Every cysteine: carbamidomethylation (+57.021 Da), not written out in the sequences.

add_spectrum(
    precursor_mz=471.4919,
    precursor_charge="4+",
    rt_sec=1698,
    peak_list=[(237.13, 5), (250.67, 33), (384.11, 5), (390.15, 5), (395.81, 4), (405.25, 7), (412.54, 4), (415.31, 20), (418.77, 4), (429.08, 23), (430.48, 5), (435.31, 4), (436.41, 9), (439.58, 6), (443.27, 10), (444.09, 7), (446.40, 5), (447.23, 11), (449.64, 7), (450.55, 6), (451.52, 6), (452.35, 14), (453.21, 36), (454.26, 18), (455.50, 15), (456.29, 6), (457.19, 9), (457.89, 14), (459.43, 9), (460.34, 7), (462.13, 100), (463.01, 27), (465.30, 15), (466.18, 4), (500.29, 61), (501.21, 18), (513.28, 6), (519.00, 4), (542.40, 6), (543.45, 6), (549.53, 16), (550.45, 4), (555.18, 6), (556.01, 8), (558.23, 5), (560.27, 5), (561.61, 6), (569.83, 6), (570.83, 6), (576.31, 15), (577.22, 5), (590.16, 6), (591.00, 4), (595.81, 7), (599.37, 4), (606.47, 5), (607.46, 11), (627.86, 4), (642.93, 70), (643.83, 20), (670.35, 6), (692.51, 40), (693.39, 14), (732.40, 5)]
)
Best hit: NKWAHVM(+15.99)CAVAVPEVR
Match probability: 98%
Could also be: -
PTMs: oxidation on M7
Elemental formula: C82H131N25O22S2
Theoretical neutral mass: 1881.9342 Da
Share of listed intensity explained: 41%
Backbone bonds with an ion: 2 of 15
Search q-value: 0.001
Peaks accounted for:
| m/z | ion |
|---|---|
| 250.67 | b4++ or y4++ |
| 429.08 | b3 or b11+++ |
| 462.13 | y12+++ or b12+++ |
| 500.29 | y4 or b4 |
| 599.37 | y5 |
| 607.46 | b10++ |
| 642.93 | b11++ |
| 670.35 | y6 |
| 692.51 | y12++ or b12++ |

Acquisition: Conditions of this sample: run type: standard; material: synthetic tryptic peptide pool. The measurements used Orbitrap Fusion ETD as the mass spectrometer and CID for fragmentation. Fragment m/z values are accurate only to about 0.5. No biological sample was used; the peptides were synthesised.